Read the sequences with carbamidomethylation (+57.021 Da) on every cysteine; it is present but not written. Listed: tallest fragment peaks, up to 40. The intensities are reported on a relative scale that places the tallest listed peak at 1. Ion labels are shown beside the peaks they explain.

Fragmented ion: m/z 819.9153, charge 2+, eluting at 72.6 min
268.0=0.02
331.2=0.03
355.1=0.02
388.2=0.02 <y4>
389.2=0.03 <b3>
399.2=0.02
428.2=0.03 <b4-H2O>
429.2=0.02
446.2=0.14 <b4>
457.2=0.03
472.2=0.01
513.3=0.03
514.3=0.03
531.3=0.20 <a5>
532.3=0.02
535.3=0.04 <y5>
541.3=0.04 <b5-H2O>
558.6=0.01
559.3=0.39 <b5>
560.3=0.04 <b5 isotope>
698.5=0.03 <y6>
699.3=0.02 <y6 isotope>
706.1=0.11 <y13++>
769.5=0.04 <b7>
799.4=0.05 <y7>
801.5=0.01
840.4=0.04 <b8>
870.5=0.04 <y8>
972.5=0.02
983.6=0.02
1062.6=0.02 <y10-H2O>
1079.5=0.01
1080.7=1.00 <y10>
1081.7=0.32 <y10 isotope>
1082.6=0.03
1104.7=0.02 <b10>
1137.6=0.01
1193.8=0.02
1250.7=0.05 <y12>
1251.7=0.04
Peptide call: DICGLPLATYFSGPK
Conf.: 99%
Alternative assignments: -
Formula: C75H115N17O22S
Theoretical neutral mass: 1637.8123 Da
Explained intensity: 87%
Bond coverage: 9 of 14
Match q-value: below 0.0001
Neutral mass: 1637.816 Da

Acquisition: The sample material stems from Cutibacterium granulosum DSM 20700. Digest: trypsin. The spectra come from Orbitrap Fusion Lumos, and fragmentation was by CID. Low-resolution MS/MS; allow 0.5 m/z on fragment masses.